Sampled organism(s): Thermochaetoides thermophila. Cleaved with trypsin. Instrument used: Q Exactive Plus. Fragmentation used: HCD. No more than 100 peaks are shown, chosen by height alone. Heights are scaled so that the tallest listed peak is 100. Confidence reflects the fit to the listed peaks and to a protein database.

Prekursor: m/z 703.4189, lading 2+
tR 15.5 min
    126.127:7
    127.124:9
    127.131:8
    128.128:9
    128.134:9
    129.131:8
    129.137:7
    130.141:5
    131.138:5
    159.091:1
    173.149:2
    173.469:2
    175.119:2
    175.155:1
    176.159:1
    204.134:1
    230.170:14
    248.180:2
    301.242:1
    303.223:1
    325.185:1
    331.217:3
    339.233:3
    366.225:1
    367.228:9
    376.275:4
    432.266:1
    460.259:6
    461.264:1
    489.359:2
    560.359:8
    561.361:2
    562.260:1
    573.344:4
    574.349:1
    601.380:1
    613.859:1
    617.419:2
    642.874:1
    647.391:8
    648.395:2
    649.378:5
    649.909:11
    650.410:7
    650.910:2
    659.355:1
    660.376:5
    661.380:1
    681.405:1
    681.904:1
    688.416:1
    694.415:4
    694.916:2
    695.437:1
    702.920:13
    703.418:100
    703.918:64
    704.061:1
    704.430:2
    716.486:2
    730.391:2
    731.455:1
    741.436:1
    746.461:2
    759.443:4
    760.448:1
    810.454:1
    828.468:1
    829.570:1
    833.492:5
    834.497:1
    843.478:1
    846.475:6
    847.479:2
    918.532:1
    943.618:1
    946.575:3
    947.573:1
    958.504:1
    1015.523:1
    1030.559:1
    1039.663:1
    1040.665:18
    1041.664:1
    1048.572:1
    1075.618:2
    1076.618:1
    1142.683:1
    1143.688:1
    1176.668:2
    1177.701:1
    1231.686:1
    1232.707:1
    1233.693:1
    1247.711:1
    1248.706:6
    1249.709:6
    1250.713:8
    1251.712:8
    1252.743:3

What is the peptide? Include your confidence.
* [TMT6plex]-TELSVSPSK[TMT6plex] 0.99

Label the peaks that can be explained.
precursor^2+ (703.418), precursor^2+ iso1 (703.918), intact tag (230.170), reporter ion (128.134), reporter ion (127.124), reporter ion (128.128), y4 (647.391), reporter ion (127.131), y3 (560.359), reporter ion (129.131), reporter ion (126.127), reporter ion (129.137), b6 (846.475), b2 (460.259), y6 (833.492), b4 (660.376), reporter ion (131.138), reporter ion (130.141), y1 (376.275), precursor-H2O^2+ (694.415), b5 (759.443), b3 (573.344), y7 (946.575), b1 (331.217), precursor-H2O^2+ iso1 (694.916), y5 (746.461), y8 (1075.618), b6 iso1 (847.479), y3 iso1 (561.361), y4 iso1 (648.395), b5-H2O (741.436), b4 iso1 (661.380), y6 iso1 (834.497), b5 iso1 (760.448), y7 iso1 (947.573), a2 (432.266), a1 (303.223), b3 iso1 (574.349), y8 iso1 (1076.618), b8 (1030.559), b2 iso1 (461.264), b6-H2O (828.468)
Probable co-eluting peptide: [TMT6plex]-HPNIVQLK[TMT6plex] (2+), giving y2 (489.359), y3 (617.419), y4 (716.486), y5 (829.570), b6 (918.532), y6 (943.618), y7 (1040.665)